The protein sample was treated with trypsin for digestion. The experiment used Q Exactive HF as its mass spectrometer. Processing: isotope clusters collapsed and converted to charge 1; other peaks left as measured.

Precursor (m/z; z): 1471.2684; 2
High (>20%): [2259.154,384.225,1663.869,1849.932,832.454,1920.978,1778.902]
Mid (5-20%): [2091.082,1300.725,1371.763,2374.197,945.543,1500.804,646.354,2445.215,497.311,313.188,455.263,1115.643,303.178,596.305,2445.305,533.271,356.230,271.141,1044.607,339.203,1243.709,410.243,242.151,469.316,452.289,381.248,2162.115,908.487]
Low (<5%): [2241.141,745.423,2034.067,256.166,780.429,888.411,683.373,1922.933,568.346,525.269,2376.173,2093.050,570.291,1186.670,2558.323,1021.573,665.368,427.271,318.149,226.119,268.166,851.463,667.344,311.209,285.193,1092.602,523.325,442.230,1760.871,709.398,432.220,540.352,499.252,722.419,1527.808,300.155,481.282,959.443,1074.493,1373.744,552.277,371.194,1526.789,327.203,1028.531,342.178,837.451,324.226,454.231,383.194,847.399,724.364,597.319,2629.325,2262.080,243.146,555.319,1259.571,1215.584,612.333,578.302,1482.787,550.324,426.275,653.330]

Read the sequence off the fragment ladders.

The precursor, m/z 1471.2684 with charge state 2+, has neutral mass 2940.522 Da.

y ladder, read from the C-terminal end, beginning with water plus a proton (19.018):
y2 303.178: +284.160 = a gap that may be Q + R (this step gives no order)
y3 432.220: +129.042 = E
y4 533.271: +101.051 = T
y5 646.354: +113.083 = L/I
y6 745.423: +99.069 = V
y7 832.454: +87.031 = S
y8 945.543: +113.089 = L/I
y9 1044.607: +99.064 = V
y10 1115.643: +71.036 = A
y11 1186.670: +71.027 = A
y12 1243.709: +57.039 = G
y13 1300.725: +57.016 = G
y14 1371.763: +71.038 = A
y15 1500.804: +129.041 = E
y16 1663.869: +163.065 = Y
y17 1778.902: +115.033 = D
y18 1849.932: +71.030 = A
y19 1920.978: +71.046 = A
y20 2034.067: +113.089 = L/I
y21 2091.082: +57.015 = G
y22 2162.115: +71.033 = A
y23 2259.154: +97.039 = P
y24 2374.197: +115.043 = D
y25 2445.215: +71.018 = A
y27 2629.325: +184.110 = a gap that may be A + L/I (this step gives no order)
Last y ion to MH+: 312.20 = maybe R + R

Start at 1.007 (a proton) and follow the b series from the N-terminus:
b ion 242.151: +241.144 = a gap that may be L/I + Q (this step gives no order)
b ion 313.188: +71.037 = A
b ion 384.225: +71.037 = A
b ion 497.311: +113.086 = L/I
b ion 568.346: +71.035 = A
b ion 683.373: +115.027 = D
b ion 780.429: +97.056 = P
b ion 851.463: +71.034 = A
b ion 908.487: +57.024 = G
b ion 1021.573: +113.086 = L/I
b ion 1092.602: +71.029 = A

Reading, N- to C-terminus: [gap 241.144]AALADPAGLAADYEAGGAAVLSVLTE[gap 284.160] (unresolved stretches are given as masses). I and L are not distinguished.

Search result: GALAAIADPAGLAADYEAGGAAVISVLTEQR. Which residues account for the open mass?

Gap 241.144 -> GAL (241.143)
Gap 284.160 -> QR (284.160)
Its calculated mass is 2940.519 Da, and the precursor gives 2940.522.

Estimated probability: 99%
Fragment ions:
internal PAG 226.119
b3 242.151
internal ALA 256.166
a4 285.193
internal IAD 300.155
y2 303.178
b4 313.188
internal ALAA 327.203
internal PAGL 339.203
a5 356.230
internal AIAD 371.194
b5 384.225
internal PAGLA 410.243
y3 432.220
a6 469.316
internal PAGLAA 481.282
b6 497.311
y4 533.271
a7 540.352
b7 568.346
y5 646.354
b8-H2O 665.368
b8 683.373
y6 745.423
b9 780.429
y7 832.454
b10 851.463
b11 908.487
y8 945.543
b12 1021.573
y9 1044.607
b13 1092.602
y10 1115.643
y11 1186.670
y12 1243.709
y13 1300.725
y14 1371.763
y15-H2O 1482.787
y15 1500.804
y16 1663.869
y17-H2O 1760.871
y17 1778.902
y18 1849.932
y19 1920.978
y20 2034.067
y21 2091.082
y22 2162.115
y23-H2O 2241.141
y23 2259.154
y24 2374.197
y25 2445.215
y26 2558.323
y27 2629.325